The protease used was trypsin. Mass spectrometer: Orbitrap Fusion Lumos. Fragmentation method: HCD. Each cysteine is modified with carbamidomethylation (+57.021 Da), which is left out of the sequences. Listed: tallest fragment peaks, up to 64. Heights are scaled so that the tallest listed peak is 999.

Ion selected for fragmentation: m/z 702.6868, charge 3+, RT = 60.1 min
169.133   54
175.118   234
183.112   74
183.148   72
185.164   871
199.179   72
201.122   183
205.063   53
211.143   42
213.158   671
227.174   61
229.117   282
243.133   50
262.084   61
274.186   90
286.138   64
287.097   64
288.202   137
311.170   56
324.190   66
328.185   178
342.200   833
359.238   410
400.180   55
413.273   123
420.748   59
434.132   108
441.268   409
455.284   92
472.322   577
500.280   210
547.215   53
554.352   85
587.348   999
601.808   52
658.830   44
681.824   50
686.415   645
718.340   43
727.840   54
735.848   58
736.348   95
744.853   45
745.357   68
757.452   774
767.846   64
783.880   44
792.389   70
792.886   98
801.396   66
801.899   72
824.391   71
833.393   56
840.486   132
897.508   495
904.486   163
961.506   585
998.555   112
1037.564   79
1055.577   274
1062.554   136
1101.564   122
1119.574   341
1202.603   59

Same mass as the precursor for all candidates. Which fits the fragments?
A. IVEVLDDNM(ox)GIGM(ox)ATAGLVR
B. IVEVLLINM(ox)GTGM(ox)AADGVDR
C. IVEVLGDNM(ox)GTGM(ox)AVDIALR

C; IVEVLGDNM(ox)GTGM(ox)AVDIALR.

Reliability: 0.99
Annotation: 175.118 = y1 | 185.164 = a2 | 201.122 = int VE-28 | 205.063 = int M(ox)G | 213.158 = b2 | 229.117 = int VE | 262.084 = int NM(ox) | 286.138 = int LGD | 287.097 = int GDN | 288.202 = y2 | 324.190 = b3-18 | 328.185 = int VEV | 342.200 = b3 | 359.238 = y3 | 400.180 = int LGDN | 413.273 = a4 | 434.132 = int GDNM(ox) | 441.268 = b4 | 472.322 = y4 | 554.352 = b5 | 587.348 = y5 | 681.824 = y13-18(2+) | 686.415 = y6 | 757.452 = y7 | 767.846 = y15-18(2+) | 801.396 = y16-64(2+) | 801.899 = y16-64(2+)+i | 824.391 = y16-18(2+) | 833.393 = y16(2+) | 840.486 = y8-64 | 897.508 = y9-64 | 904.486 = y8 | 961.506 = y9 | 998.555 = y10-64 | 1055.577 = y11-64 | 1062.554 = y10 | 1101.564 = y11-18 | 1119.574 = y11